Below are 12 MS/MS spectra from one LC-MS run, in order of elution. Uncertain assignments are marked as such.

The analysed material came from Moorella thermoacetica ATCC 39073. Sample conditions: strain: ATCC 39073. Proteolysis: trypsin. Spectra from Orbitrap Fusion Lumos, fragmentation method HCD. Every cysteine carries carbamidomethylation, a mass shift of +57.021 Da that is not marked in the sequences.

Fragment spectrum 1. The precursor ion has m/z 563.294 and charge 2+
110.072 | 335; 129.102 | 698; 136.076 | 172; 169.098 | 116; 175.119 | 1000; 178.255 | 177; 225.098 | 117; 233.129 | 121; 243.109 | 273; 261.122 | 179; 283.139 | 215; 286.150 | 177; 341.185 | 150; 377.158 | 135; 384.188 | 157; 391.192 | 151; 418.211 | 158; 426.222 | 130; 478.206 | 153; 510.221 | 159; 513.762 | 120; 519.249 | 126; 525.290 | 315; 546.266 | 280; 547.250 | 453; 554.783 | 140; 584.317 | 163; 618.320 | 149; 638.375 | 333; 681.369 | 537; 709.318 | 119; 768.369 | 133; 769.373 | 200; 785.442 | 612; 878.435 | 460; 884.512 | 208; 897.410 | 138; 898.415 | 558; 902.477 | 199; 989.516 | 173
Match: VKEYMEVAR picked at isotope +1
Estimated confidence: uncertain
Peaks accounted for:
immonium Y 136.076
y1 175.119
y6 768.369
y6 isotope 769.373
y7 897.410
y7 isotope 898.415

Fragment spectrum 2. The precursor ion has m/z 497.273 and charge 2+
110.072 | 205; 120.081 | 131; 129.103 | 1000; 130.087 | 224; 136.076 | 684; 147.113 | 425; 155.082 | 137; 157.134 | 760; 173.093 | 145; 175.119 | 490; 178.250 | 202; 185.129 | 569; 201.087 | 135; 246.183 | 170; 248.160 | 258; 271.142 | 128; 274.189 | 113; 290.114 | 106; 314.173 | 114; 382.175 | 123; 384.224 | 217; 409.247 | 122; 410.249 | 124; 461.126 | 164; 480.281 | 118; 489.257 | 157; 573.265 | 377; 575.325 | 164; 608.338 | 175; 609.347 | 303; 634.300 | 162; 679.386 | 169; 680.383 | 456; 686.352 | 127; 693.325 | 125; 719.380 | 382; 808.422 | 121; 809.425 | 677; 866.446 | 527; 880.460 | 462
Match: LAEAGAAYVK picked at isotope +1
Estimated confidence: probable
Modifications: none | Formula: C45H73N11O14 | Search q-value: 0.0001
Peaks accounted for:
y1-H2O 129.103
y1-NH3 130.087
immonium Y 136.076
y1 147.113
a2 157.134
b2 185.129
y2 246.183
internal-AGAA 271.142
b3 314.173
y3 409.247
y4 480.281
y6 608.338
y6 isotope 609.347
y7 679.386
y8 808.422
y8 isotope 809.425

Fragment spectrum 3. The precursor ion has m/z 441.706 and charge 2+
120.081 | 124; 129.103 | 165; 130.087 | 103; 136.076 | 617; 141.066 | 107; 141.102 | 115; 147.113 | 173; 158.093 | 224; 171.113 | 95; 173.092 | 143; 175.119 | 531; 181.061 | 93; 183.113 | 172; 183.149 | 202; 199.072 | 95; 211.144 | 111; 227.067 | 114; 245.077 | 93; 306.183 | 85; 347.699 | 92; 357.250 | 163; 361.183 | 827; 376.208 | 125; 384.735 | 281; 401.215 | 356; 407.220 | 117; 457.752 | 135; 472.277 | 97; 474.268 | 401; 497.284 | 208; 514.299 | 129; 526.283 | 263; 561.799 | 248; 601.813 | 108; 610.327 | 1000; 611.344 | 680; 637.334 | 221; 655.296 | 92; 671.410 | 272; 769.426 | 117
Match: EDYLGER picked at isotope +1
Estimated confidence: probable
Modifications: none | Formula: C37H56N10O15 | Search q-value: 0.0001
Peaks accounted for:
immonium Y 136.076
y1-NH3 158.093
y1 175.119
b2-H2O 227.067
b2 245.077
y3 361.183
y4 474.268
y5 637.334

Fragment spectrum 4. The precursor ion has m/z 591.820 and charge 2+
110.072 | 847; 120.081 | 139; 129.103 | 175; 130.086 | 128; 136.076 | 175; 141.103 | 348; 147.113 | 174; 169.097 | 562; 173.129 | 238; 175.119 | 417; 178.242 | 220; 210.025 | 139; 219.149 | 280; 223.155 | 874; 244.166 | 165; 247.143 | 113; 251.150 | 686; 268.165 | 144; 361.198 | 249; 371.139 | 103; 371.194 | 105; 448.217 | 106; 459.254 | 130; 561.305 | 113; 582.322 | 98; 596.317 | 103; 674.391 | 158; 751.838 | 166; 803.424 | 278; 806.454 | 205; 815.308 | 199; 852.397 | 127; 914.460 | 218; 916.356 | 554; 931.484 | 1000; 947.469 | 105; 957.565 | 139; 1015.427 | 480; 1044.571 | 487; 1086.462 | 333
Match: HLQELLASDR picked at isotope +1
Estimated confidence: secure
Modifications: none | Formula: C50H84N16O17 | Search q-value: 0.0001
Peaks accounted for:
immonium H 110.072
y1 175.119
a2 223.155
b2 251.150
b3-H2O 361.198
internal-LQE 371.194
y4 448.217
y5 561.305
precursor-H2O++ 582.322
y6 674.391
y7 803.424
y8-NH3 914.460
y8 931.484
y9 1044.571

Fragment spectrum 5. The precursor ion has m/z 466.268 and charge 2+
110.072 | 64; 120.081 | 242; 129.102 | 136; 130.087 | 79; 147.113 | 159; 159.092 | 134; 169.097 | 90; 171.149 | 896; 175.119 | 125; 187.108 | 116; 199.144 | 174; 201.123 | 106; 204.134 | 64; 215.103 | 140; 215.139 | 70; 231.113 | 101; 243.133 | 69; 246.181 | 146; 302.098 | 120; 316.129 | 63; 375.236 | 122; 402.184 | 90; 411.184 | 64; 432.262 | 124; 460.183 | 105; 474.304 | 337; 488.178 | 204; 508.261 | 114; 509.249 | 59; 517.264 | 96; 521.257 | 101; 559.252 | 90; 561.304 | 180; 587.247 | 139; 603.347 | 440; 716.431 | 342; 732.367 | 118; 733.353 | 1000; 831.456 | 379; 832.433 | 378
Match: VDIEVVTR picked at isotope +1
Estimated confidence: secure
Modifications: none | Formula: C40H71N11O14 | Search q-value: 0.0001 | Protein match: Putative anti-sigma regulatory factor (Serine/threonine protein kinase) (Moth_1473, Q2RIF6)
Peaks accounted for:
y1 175.119
a2 187.108
b2 215.103
y3 375.236
y4 474.304
y5 603.347
y6 716.431
y7 831.456

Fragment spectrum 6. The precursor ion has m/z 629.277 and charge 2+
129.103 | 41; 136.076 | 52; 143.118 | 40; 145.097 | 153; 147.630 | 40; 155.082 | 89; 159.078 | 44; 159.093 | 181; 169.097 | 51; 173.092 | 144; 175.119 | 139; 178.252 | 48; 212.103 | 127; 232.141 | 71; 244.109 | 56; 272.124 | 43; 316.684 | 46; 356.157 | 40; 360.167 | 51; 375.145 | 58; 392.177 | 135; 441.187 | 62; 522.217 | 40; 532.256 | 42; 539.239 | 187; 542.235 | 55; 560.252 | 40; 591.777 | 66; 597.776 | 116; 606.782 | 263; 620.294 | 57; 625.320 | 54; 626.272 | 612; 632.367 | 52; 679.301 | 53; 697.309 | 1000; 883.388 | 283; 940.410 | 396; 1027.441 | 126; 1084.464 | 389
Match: ATGSGWASFCGR picked at isotope +1
Estimated confidence: secure
Modifications: only the fixed ones | Formula: C53H77N17O17S | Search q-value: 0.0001
Peaks accounted for:
a2 145.097
b2-H2O 155.082
internal-TG 159.078
immonium W 159.093
b2 173.092
y1 175.119
b3-H2O 212.103
y2 232.141
internal-GW 244.109
b5-H2O 356.157
y3-NH3 375.145
y4-NH3 522.217
y4 539.239
b6-H2O 542.235
b6 560.252
y5 626.272
y6-H2O 679.301
y6 697.309
y7 883.388
y8 940.410
y9 1027.441
y10 1084.464

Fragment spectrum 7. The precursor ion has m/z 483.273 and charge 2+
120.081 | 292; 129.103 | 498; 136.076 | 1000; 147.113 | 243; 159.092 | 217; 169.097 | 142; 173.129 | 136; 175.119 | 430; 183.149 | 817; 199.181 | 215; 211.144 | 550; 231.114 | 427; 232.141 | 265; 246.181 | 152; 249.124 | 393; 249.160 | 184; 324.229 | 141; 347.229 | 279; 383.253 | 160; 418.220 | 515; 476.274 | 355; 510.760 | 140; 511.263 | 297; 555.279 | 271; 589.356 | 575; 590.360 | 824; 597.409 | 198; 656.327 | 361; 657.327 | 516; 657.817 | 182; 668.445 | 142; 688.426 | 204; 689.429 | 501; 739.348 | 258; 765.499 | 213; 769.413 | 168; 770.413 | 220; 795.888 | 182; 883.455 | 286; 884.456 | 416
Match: EFVLETVK picked at isotope +1
Estimated confidence: secure
Modifications: none | Formula: C45H73N9O14 | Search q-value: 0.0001
Peaks accounted for:
immonium F 120.081
y1-H2O 129.103
y1 147.113
y2 246.181
a2 249.124
y3 347.229
y4 476.274
y5 589.356
y5 isotope 590.360
y6 688.426
y6 isotope 689.429

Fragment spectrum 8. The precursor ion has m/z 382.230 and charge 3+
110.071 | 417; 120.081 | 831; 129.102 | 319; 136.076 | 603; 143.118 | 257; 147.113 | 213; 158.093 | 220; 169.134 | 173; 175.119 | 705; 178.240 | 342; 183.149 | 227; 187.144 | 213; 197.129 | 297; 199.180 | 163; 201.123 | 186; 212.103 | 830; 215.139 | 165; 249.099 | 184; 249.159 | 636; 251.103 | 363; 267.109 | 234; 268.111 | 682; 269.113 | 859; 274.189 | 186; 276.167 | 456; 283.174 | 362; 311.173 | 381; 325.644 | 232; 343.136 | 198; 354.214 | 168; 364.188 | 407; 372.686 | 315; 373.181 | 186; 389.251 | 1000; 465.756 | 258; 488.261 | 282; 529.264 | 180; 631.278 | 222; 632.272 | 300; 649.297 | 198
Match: DKLIDGILTR picked at isotope +1
Estimated confidence: uncertain
Peaks accounted for:
y1-NH3 158.093
y1 175.119
y2 276.167
y3 389.251

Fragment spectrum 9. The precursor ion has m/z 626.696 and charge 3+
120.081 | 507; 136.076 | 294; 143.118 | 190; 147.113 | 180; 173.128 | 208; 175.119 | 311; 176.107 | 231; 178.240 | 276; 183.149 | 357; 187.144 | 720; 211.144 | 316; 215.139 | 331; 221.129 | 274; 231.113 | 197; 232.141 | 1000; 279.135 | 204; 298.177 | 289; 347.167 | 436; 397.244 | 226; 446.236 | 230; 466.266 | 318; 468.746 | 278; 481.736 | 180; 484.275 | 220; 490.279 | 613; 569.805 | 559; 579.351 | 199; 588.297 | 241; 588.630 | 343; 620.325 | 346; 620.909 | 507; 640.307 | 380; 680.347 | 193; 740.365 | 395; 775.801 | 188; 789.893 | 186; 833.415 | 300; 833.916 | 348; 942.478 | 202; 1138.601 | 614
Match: TLAGLLGLPVSIHDPAFR picked at isotope +1
Estimated confidence: probable
Modifications: none | Formula: C87H141N23O23 | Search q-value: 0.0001 | Protein match: Transcriptional regulator, CdaR family (Moth_2125, Q2RGM2)
Peaks accounted for:
immonium F 120.081
y1 175.119
a2 187.144
b2 215.139
internal-LPVS 397.244
y4 490.279
y10++ 569.805
y8 942.478
y10 1138.601

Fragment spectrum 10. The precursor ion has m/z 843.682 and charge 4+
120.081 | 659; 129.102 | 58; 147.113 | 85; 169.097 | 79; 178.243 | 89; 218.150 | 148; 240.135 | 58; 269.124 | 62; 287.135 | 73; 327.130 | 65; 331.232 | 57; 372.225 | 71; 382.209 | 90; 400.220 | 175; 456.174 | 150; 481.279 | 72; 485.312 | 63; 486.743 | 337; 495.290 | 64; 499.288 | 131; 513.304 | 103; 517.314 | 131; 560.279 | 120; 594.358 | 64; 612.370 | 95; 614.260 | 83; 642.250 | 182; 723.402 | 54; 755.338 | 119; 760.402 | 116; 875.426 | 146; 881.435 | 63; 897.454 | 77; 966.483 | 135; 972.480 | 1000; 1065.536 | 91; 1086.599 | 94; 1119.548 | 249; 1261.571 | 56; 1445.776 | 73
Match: DPAEVSHFGLRPTAPEGIGIFNPAFDVTPYR picked at isotope +1
Estimated confidence: uncertain
Peaks accounted for:
immonium F 120.081
b17++ 881.435
y7 897.454
b19++ 966.483
y9 1065.536

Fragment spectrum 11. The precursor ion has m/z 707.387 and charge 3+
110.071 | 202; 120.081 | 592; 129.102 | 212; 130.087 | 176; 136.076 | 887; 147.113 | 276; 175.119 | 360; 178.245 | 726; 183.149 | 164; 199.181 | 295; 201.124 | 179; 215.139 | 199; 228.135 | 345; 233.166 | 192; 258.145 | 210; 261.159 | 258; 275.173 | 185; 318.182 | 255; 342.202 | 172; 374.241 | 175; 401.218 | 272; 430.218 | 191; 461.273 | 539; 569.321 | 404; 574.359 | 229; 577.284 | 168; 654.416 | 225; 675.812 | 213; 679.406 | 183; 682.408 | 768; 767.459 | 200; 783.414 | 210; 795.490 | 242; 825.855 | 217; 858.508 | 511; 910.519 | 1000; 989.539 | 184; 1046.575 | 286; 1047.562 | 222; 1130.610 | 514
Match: MRPIAIIDYGMGNLLSVQK picked at isotope +1
Estimated confidence: secure
Modifications: none | Formula: C94H159N25O26S2 | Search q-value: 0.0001
Peaks accounted for:
y1-H2O 129.102
y1-NH3 130.087
immonium Y 136.076
y1 147.113
internal-LS 201.124
internal-NL 228.135
y2-NH3 258.145
y2 275.173
internal-IID 342.202
y3 374.241
y4 461.273
b5 569.321
y5 574.359
a6 654.416
b6 682.408
b7 795.490
y8 858.508
b8 910.519
y9 989.539
y10 1046.575
b10 1130.610

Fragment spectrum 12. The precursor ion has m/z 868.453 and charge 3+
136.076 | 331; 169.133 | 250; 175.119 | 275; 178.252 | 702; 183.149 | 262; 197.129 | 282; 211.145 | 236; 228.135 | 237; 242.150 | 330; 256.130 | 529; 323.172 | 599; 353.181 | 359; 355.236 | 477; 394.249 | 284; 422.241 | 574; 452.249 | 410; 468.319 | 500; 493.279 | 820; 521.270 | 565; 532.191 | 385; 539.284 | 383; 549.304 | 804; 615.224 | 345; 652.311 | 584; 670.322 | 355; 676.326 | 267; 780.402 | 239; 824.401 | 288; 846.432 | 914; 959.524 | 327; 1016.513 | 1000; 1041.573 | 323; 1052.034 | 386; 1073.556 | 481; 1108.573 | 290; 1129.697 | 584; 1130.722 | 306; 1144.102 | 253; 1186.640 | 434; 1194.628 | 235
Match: AMLALAPIFDEMLDDLSTRPQVR picked at isotope +1
Estimated confidence: probable
Modifications: none | Formula: C114H188N30O35S2 | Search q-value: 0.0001 | Protein match: Uncharacterized protein (Moth_1746, Q2RHP2)
Peaks accounted for:
y1 175.119
y7++ 422.241
y13++ 780.402
y17++ 1016.513
y18++ 1052.034
y19++ 1108.573
y20++ 1144.102
y10 1186.640